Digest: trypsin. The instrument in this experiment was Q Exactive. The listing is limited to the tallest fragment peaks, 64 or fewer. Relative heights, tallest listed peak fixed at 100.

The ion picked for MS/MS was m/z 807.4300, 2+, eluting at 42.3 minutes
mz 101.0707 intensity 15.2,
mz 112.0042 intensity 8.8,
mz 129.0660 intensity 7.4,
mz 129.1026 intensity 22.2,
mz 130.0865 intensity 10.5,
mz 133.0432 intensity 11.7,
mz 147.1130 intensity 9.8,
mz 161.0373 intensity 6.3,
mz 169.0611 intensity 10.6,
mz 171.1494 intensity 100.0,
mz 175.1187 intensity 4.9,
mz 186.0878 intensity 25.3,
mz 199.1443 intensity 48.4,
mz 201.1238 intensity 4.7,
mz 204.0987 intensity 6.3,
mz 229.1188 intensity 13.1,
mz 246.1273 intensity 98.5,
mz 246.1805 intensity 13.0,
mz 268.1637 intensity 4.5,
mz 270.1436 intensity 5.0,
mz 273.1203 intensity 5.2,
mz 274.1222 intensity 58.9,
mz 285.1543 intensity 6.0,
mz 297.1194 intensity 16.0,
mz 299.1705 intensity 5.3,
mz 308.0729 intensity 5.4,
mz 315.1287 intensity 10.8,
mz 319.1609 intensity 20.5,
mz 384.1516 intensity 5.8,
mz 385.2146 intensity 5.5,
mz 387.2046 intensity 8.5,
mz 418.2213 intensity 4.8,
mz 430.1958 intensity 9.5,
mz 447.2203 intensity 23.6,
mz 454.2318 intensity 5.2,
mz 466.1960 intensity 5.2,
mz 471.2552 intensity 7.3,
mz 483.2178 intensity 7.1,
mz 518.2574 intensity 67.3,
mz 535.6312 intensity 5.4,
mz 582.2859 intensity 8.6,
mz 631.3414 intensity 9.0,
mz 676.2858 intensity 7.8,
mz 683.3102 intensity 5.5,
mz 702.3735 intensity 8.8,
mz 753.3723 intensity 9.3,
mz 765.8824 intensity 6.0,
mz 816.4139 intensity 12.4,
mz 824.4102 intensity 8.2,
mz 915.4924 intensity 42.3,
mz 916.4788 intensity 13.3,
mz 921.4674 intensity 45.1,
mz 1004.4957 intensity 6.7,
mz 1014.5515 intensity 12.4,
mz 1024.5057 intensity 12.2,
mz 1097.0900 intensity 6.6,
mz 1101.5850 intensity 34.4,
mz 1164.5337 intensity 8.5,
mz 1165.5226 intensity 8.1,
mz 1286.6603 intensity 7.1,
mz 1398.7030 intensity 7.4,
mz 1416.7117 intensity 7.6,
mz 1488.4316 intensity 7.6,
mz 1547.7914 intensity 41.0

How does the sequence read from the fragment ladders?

The precursor is at m/z 807.4300, its charge is 2+, and its neutral mass is 1612.845 Da.

Starting from water plus a proton (19.018), the y series reads from the C-terminus:
y1 147.1130: +128.0952 = K
y3 319.1609: +172.0479 = a gap that fits D + G (order open)
y4 447.2203: +128.0594 = Q
y5 518.2574: +71.0371 = A
y6 631.3414: +113.0840 = L/I
y7 702.3735: +71.0321 = A
y8 816.4139: +114.0404 = N
y9 915.4924: +99.0785 = V
y10 1014.5515: +99.0591 = V
y11 1101.5850: +87.0335 = S
y13 1286.6603: +185.0753 = a gap that fits A + N, or G + Q (order open)
From the last y ion to the whole peptide (MH+): 327.19 = residues left unassigned

Here is the b series, read from the N-terminus and starting from a proton (1.007):
b2 199.1443: +198.1370 = perhaps V + V
b? 385.2146: +186.0703 = a gap that fits W, or A + D, or E + G (order open)

The complement of y 1286.6603 lies 129.06 from b 199.1443: E
The complement of y 1286.6603 lies 57.01 from b 385.2146: G
The complement of y 1101.5850 lies 128.06 from b 385.2146: Q

Partial sequence: [198.1370 Da]EGQSVVNALAQ[172.0479 Da]K. I and L are not distinguished.

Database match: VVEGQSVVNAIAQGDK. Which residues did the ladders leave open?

198.1370: VV, 198.137 by calculation
172.0479: GD, 172.048 by calculation
Peptide mass: 1612.842 Da (calculated).

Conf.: high, 99%
Labelled peaks:
  101.0707 imm Q
  129.1026 y1-18
  130.0865 y1-17
  147.1130 y1
  171.1494 a2
  186.0878 internal-GQ
  199.1443 b2
  201.1238 internal-VE-28
  229.1188 internal-VE
  273.1203 internal-GQS
  285.1543 internal-VNA
  297.1194 internal-EGQ-18
  299.1705 internal-NAI
  315.1287 internal-EGQ
  319.1609 y3
  385.2146 b4
  430.1958 y4-17
  447.2203 y4
  518.2574 y5
  582.2859 b6-18
  631.3414 y6
  702.3735 y7
  816.4139 y8
  915.4924 y9
  1014.5515 y10
  1101.5850 y11
  1286.6603 y13
  1398.7030 y14-17